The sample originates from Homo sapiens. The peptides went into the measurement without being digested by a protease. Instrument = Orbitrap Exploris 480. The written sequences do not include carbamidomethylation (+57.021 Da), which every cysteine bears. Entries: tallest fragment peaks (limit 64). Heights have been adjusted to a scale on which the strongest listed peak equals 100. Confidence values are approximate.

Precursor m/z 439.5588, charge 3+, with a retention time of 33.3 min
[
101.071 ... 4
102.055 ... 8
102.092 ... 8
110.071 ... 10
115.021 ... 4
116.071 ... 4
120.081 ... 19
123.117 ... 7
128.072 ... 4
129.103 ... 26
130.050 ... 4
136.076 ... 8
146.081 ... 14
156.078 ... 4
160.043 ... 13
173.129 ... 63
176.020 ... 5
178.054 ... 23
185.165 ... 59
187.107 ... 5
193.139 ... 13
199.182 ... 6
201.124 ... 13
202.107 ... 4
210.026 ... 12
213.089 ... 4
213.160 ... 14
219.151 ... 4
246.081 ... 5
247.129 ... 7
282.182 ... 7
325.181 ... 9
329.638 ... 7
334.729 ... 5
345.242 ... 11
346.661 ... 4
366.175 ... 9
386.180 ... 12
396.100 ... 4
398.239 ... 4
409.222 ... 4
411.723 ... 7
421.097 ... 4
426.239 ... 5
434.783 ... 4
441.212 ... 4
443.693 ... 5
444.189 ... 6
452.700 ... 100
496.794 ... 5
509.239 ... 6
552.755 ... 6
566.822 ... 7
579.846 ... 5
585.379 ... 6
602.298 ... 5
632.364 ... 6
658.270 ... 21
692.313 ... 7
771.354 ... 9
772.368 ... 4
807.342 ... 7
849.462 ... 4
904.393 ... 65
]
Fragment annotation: 110.07: imm. H, 173.13: internal-SI-CO, 185.17: a2, 187.11: internal-VS, 201.12: internal-SI, 213.09: internal-PD, 213.16: b2, 247.13: y2, 282.18: b3-H2O, 346.66: y6++, 366.18: y3-H2O, 441.21: y4, 443.69: y8-H2O++, 444.19: y8-NH3++, 452.70: y8++, 509.24: y9++, 552.76: y10++, 602.30: y11++, 658.27: internal-PDNHGH, 692.31: y6, 807.34: y7, 904.39: y8
First choice: IVSIPDNHGHID
Reliability: near certain
Mods: none | Monoisotopic mass: 1315.6521 Da | Mass error: +1.9 ppm | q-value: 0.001 | From protein: Retinoic acid receptor responder protein 1 (RARRES1, P49788) | Residues: 174-185 | Protein's organism: Homo sapiens | Stretches of unproven order: N7-H8, G9-H10, I11-D12